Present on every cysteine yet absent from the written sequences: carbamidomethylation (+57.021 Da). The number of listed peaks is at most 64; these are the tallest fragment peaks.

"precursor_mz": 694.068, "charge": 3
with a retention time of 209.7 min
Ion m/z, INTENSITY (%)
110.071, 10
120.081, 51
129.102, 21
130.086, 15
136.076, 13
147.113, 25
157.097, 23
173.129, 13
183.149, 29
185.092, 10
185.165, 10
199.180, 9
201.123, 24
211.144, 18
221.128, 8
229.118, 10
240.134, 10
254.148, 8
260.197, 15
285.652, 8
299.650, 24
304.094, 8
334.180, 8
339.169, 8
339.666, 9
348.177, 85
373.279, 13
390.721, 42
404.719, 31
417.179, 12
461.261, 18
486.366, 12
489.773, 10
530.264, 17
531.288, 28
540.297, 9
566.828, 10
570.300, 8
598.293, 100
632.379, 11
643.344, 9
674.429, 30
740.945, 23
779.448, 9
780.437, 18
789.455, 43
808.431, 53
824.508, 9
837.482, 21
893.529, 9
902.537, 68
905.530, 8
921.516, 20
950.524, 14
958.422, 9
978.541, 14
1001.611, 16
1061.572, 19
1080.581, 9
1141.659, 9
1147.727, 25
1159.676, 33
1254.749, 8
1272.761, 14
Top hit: PRESQPLLGTVIDGMLLLK (0.99)
PTMs: none
Share of listed intensity explained: 69%
Bond coverage: 13 of 18
Protein: Liver carboxylesterase 1 (CES1, P23141)
Position in protein: 312-330
Organism: Homo sapiens
Observed mass: 2079.182 Da
Order not fixed by the main ion series: P1-Q5, G14-M15
Peaks accounted for: y1-H2O = 129.102, y1-NH3 = 130.086, y1 = 147.113, internal TV-CO = 173.129, internal PL-CO = 183.149, internal TV = 201.123, internal PL = 211.144, internal ID = 229.118, y2 = 260.197, b5++ = 299.650, internal DGM = 304.094, b6-H2O++ = 339.169, b6-NH3++ = 339.666, b6++ = 348.177, y3 = 373.279, b7++ = 404.719, internal IDGM = 417.179, b8++ = 461.261, y4 = 486.366, b9++ = 489.773, b10-H2O++ = 531.288, b10++ = 540.297, a5 = 570.300, b5 = 598.293, y6 = 674.429, a7 = 780.437, y7 = 789.455, b7 = 808.431, y8 = 902.537, b8 = 921.516, b9 = 978.541, y9 = 1001.611, b10-H2O = 1061.572, y11-H2O = 1141.659, y11 = 1159.676, y12-H2O = 1254.749, y12 = 1272.761

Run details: organism=Homo sapiens. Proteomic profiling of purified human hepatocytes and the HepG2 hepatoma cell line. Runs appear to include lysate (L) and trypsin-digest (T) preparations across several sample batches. Fragmentation = HCD.